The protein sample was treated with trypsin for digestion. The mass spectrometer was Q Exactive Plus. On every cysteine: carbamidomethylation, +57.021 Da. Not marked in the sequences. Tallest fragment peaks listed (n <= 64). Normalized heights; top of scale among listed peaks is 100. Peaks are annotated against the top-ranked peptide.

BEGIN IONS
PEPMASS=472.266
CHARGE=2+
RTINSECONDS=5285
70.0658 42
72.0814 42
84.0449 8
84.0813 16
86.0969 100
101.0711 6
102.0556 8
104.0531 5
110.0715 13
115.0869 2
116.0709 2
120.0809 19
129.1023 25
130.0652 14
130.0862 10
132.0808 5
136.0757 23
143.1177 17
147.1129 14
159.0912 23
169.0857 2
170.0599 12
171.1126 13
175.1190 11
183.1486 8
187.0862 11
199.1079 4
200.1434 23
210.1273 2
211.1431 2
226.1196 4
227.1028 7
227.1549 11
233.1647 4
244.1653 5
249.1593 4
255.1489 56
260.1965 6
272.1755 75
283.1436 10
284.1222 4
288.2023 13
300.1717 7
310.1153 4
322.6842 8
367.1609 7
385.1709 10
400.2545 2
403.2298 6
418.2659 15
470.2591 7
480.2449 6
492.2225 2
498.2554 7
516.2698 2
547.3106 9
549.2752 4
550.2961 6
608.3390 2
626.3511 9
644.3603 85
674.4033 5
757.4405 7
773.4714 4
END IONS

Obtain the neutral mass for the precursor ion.
It is 942.517 Da, since (m/z − 1.00728) × 2 gives that value.

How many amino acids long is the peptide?
Its length is 8 residues.

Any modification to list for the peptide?
No reportable modification.

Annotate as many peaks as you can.
y(1)	147.1129
y(2)	260.1965
y(4)	418.2659
y(5)	547.3106
y(6)	644.3603
y(6)++	322.6842
y(7)	757.4405
b(2)	300.1717
y(1)-H2O	129.1023
y(1)-NH3	130.0862
y(4)-H2O	400.2545
y(6)-H2O	626.3511
a(2)	272.1755
int LP-CO	183.1486
int PE-CO	199.1079
int LP	211.1431
int PE	227.1028
int PEG	284.1222
int PEGT	385.1709
int PEGTL	498.2554
imm P	70.0658
imm E-H2O	84.0449
imm K-NH3	84.0813
imm L/I	86.0969
imm E	102.0556
imm W	159.0912

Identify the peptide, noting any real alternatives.
WLPEGTLK
Conf.: 0.99

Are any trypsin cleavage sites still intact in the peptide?
None were missed.

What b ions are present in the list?
b2.

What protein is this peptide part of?
Long-chain-fatty-acid--CoA ligase 6 (Acsl6, Q91WC3), residues 544 to 551.

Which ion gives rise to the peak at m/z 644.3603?
m/z 644.3603 corresponds to y(6), i.e. the last 6 residues (PEGTLK), charge 1+.